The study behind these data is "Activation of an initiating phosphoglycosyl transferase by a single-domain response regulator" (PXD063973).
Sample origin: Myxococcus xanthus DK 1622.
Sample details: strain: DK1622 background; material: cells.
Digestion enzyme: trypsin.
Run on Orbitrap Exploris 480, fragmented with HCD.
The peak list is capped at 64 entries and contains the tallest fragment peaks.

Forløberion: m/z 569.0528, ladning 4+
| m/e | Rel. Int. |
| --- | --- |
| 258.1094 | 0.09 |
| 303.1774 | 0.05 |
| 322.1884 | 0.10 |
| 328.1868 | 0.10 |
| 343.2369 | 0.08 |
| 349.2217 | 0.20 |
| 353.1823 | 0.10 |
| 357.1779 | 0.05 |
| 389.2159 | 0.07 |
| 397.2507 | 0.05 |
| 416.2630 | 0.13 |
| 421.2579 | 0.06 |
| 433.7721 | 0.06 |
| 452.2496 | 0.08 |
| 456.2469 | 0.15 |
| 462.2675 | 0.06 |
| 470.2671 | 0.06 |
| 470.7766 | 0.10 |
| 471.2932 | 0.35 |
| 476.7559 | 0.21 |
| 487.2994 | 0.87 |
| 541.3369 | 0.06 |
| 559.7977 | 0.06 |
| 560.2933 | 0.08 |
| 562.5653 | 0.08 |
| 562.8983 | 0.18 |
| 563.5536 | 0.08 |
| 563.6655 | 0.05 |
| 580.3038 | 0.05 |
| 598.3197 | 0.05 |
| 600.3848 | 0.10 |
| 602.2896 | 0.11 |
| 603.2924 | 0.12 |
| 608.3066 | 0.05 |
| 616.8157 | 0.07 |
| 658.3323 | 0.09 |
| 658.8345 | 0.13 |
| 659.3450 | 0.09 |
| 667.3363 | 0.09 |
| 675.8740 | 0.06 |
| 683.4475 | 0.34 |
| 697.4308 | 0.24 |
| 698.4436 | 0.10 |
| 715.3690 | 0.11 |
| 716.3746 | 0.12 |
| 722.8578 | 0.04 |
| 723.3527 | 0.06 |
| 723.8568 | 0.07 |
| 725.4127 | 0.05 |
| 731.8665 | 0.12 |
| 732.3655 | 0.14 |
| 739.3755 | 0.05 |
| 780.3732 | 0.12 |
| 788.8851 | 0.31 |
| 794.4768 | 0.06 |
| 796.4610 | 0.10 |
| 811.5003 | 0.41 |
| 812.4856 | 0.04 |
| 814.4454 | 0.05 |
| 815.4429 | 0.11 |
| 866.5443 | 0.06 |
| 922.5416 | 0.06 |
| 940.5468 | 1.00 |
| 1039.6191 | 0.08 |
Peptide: FREETKVDLNTENPIALQR, toss-up, 50%; or FREETKVDLNTENPIAIQR, toss-up, 50%
Peak identities for the first candidate: {"487.2994": "y4", "788.8851": "b13^2", "697.4308": "y6", "349.2217": "y6^2", "732.3655": "b12^2+i", "658.8345": "b11-17^2", "416.2630": "y3", "780.3732": "b13-17^2", "731.8665": "b12^2", "600.3848": "y5", "667.3363": "b11^2", "658.3323": "b11-18^2", "616.8157": "b10^2", "723.8568": "b12-17^2+i", "470.2671": "y4-17", "559.7977": "b9^2", "723.3527": "b12-17^2", "608.3066": "b10-17^2", "303.1774": "y2", "722.8578": "b12-18^2"}
Likely interfering peptide: VVEQIVGAVPK, charge 2, m/z 569.85; its peaks: b3 328.1868, y3 343.2369, b4 456.2469, y5 471.2932, y7 683.4475, b8 796.4610, y8 811.5003, y9 940.5468, y10 1039.6191